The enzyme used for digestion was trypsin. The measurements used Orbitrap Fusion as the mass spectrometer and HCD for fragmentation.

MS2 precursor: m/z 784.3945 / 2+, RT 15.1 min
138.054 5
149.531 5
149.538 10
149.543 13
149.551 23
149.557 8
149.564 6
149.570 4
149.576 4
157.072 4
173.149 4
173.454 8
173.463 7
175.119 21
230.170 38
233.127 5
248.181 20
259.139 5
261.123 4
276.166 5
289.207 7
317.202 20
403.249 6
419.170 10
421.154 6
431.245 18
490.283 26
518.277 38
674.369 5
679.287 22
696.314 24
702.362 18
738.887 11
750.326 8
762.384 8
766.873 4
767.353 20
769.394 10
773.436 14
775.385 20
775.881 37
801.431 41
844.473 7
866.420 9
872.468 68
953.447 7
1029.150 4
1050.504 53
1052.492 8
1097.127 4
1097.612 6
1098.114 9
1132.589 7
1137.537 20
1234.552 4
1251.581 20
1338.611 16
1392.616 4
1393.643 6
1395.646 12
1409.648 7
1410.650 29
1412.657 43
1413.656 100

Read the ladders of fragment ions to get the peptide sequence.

Precursor at m/z 784.3945 and 2+, hence neutral mass 1566.774 Da.

The y series goes from the C-terminus, and its starting value is water plus a proton (19.018):
y1 175.119: +156.101 = R
y2 276.166: +101.047 = T
y ion 696.314: +420.148 = residues left unassigned
y ion 767.353: +71.039 = A
y ion 866.420: +99.067 = V
y ion 953.447: +87.027 = S
y ion 1050.504: +97.057 = P
y ion 1137.537: +87.033 = S
y ion 1251.581: +114.044 = N
Spacing between the final y ion and MH+: 316.20 = S with the terminal +229.16

With a proton (1.007) as the starting point, the b ladder from the N-terminus reads:
b1 317.202: +316.195 = S with the terminal +229.16
b2 431.245: +114.043 = N
b3 518.277: +87.032 = S
b5 702.362: +184.085 = a gap that fits P + S (order open)
b6 801.431: +99.069 = V
b7 872.468: +71.037 = A
b9 1132.589: +260.121 = a gap that fits L/I + M(+15.99), or P + Y (order open)
Difference between MH+ less water and the last b ion: 417.18 = residues left unassigned

From b 1132.589, y 276.166 and the neutral mass: 160.03 = C(+57.02)

Partial sequence: (+229.16)-SNSPSVA[260.121 Da]C(+57.02)TR.

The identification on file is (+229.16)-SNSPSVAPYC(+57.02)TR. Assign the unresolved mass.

260.121 Da is PY, whose residues add up to 260.116.
Total: 1566.766 Da calculated, 1566.774 Da from the precursor.

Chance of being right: 99%
Labelled peaks: 872.468 [b7] | 1050.504 [y9] | 801.431 [b6] | 518.277 [b3] | 230.170 [intact tag] | 775.881 [precursor-NH3++] | 490.283 [a3] | 696.314 [y5] | 679.287 [y5-NH3] | 175.119 [y1] | 1137.537 [y10] | 1251.581 [y11] | 767.353 [y6] | 317.202 [b1] | 775.385 [precursor-H2O++] | 431.245 [b2] | 702.362 [b5] | 773.436 [a6] | 419.170 [y3-NH3] | 866.420 [y7] | 750.326 [y6-NH3] | 289.207 [a1] | 1132.589 [b9] | 844.473 [a7] | 953.447 [y8] | 421.154 [int(PYC(+57.02))] | 403.249 [a2] | 276.166 [y2] | 259.139 [y2-NH3] | 233.127 [int(PY-CO)] | 674.369 [a5] | 1234.552 [y11-NH3] | 261.123 [int(PY)]